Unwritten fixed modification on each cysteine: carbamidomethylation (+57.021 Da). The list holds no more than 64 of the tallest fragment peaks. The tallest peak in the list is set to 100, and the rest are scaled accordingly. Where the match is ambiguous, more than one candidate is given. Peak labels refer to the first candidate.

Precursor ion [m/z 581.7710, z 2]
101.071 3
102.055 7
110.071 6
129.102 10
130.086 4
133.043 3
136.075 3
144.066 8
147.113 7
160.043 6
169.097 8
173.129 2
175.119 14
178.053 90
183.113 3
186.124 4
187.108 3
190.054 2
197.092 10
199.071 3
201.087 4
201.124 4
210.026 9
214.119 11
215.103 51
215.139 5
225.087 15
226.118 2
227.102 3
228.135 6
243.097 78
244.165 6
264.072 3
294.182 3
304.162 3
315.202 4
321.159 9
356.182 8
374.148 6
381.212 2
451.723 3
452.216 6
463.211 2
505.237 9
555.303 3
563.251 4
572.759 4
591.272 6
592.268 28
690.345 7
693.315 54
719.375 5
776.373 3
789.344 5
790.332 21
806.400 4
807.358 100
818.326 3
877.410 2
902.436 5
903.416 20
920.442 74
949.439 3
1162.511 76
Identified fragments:
175.119: y1 +R
304.162: y2 +E
505.237: y4 +NS
592.268: y5 +S
693.315: y6 +T
807.358: y7 +N
920.442: y8 +L
243.097: b2 +(ac)-AE
356.182: b3 +L
789.344: y7-H2O
790.332: y7-NH3
902.436: y8-H2O
903.416: y8-NH3
451.723: y8-H2O^2+
225.087: b2-H2O
452.216: b4-H2O
215.103: a2
572.759: precursor-H2O^2+
228.135: internal LN
102.055: E immonium
Matches:
1) (ac)-AELNTSNSER (70%)
Measured neutral mass: 1161.527 Da

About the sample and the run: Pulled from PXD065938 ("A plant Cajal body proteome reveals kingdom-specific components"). Material from Nicotiana benthamiana was analysed. Peptides were generated by digestion with trypsin. Fragment peaks have been charge-reduced to 1+ wherever their charge could be determined.